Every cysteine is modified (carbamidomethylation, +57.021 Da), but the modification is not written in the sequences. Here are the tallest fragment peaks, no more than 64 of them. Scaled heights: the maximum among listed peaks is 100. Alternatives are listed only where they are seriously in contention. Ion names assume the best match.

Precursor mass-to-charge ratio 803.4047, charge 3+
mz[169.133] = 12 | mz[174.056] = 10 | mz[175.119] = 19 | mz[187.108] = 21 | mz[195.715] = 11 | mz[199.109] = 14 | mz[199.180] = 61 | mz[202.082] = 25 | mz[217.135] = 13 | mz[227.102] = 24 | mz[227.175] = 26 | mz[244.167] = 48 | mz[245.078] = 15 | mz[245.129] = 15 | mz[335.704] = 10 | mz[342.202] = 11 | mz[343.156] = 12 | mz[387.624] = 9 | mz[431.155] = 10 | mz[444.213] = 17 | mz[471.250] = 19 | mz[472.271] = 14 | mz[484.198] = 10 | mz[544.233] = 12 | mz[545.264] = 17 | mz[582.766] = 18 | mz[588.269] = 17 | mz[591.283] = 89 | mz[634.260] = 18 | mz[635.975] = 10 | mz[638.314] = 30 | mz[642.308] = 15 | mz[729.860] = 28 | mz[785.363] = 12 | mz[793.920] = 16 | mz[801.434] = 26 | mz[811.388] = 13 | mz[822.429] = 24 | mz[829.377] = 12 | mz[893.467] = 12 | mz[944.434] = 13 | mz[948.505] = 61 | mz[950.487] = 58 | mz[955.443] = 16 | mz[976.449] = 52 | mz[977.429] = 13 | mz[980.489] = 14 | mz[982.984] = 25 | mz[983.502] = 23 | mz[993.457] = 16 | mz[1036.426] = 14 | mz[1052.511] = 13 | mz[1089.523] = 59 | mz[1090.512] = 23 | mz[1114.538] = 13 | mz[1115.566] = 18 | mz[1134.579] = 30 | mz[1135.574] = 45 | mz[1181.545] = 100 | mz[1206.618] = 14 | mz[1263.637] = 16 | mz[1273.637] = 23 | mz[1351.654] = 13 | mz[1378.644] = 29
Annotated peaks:
ion	m/z
y5	638.314
y7 +AL	822.429
y8 +A	893.467
y9 +G	950.487
y11 +NA	1135.574
y12 +A	1206.618
b7	829.377
b8 +F	976.449
b9 +L	1089.523
b9(2+)	545.264
b11 +LA	1273.637
b13(2+) +NA	729.860
Match: LREDDEAFLLANAGAALSQFEK (very likely)
Modified residues: none
Elemental formula: C106H166N28O36
Calculated monoisotopic mass: 2407.2020 Da
Precursor mass error: -4.0 ppm
Intensity explained: 25%
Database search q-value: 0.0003
Likely co-fragmented peptide: LLDEWFTLDEVPK (2+), giving b2 227.175, y2 244.167, b3 342.202, y7 801.434, y8 948.505, y9 1134.579, y11 1378.644

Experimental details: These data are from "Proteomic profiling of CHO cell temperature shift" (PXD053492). Sampled organism(s): Cricetulus griseus. Experimental condition: strain: CHO-K1 (monoclonal antibody producing); material: cells; medium: SFM-II; treatment: temperature shift to 31 °C. Digestion enzyme: trypsin. The mass spectrometer used was Orbitrap Eclipse, with HCD as the fragmentation method.